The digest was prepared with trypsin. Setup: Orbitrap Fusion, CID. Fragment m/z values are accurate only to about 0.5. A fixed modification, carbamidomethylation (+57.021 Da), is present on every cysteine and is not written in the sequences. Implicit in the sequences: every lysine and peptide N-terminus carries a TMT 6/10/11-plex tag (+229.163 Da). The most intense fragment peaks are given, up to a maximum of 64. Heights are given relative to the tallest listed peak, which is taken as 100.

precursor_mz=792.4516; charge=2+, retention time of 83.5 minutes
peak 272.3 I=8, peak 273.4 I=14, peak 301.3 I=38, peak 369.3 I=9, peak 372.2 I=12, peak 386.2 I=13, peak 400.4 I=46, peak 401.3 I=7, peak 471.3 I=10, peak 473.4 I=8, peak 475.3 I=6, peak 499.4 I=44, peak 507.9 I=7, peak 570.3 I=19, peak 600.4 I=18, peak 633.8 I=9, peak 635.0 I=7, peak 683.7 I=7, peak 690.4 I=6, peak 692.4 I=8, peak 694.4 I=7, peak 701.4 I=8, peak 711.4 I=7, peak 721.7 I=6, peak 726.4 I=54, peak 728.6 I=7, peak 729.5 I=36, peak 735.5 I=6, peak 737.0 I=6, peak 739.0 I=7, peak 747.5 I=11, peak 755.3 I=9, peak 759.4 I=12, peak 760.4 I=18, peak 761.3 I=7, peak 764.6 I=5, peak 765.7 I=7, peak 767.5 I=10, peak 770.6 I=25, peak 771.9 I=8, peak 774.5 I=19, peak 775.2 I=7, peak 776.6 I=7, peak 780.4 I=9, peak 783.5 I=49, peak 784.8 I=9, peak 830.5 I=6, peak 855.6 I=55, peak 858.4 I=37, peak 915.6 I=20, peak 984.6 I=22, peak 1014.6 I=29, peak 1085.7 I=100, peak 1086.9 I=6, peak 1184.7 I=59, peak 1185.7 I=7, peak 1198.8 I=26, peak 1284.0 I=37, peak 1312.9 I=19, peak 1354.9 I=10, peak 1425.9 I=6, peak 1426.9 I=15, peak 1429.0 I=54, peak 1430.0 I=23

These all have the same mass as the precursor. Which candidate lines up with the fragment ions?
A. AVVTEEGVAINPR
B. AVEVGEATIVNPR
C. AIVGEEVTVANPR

A = AVVTEEGVAINPR.

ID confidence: 0.99
Matched peaks: 272.3 [y(2)] | 273.4 [a(1)] | 301.3 [b(1)] | 369.3 [y(3)-NH3] | 372.2 [a(2)] | 386.2 [y(3)] | 400.4 [b(2)] | 401.3 [b(2) 13C] | 499.4 [y(4) or b(3)] | 600.4 [b(4)] | 711.4 [b(5)-H2O] | 726.4 [y(7)] | 729.5 [b(5)] | 783.5 [parent-H2O²⁺] | 830.5 [a(6)] | 855.6 [y(8)] | 858.4 [b(6)] | 915.6 [b(7)] | 984.6 [y(9)] | 1014.6 [b(8)] | 1085.7 [y(10) or b(9)] | 1184.7 [y(11)] | 1185.7 [y(11) 13C] | 1198.8 [b(10)] | 1284.0 [y(12)] | 1312.9 [b(11)]